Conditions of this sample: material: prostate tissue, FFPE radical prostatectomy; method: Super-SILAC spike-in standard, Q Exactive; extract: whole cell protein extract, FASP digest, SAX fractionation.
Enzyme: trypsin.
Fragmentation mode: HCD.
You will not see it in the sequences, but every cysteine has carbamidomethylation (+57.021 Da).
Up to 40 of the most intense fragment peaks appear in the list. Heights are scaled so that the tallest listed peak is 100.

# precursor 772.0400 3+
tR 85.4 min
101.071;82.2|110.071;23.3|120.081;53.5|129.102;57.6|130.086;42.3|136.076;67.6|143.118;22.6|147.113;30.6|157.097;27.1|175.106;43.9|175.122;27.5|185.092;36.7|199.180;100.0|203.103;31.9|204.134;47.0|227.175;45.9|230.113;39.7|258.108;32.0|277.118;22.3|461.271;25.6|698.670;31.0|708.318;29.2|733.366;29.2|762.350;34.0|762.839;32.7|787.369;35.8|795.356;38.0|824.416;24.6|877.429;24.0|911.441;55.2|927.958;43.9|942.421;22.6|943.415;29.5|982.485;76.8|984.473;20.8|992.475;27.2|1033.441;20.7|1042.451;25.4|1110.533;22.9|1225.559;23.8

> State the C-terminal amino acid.
Lysine, i.e. K.

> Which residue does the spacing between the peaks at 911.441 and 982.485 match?
It works out to 71.044, which fits alanine (A) (residue mass 71.037).

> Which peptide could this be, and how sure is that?
* TTQETIDKTAN[+0.9840]QASDTFSGIGK [85%]
* TTQETIDKTANQ[+0.9840]ASDTFSGIGK [15%]
The fragments leave the site open.

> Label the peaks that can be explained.
101.071: immonium Q, 120.081: immonium F, 129.102: y1-H2O, 130.086: y1-NH3, 147.113: y1, 175.106: a2, 185.092: b2-H2O, 203.103: b2, 204.134: y2, 230.113: int. TQ, 258.108: int. QE, 461.271: y5, 824.416: y8, 877.429: y17 2+, 911.441: y9, 927.958: y18 2+, 982.485: y10, 992.475: y19 2+, 1110.533: y11, 1225.559: y12

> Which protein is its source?
Adipogenesis regulatory factor (ADIRF, Q15847), residues 49 to 70.

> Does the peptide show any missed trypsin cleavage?
1: after K8.

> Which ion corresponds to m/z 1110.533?
The signal at m/z 1110.533 corresponds to y11, namely the last 11 residues (QASDTFSGIGK), charge 1+.

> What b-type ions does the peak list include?
b2.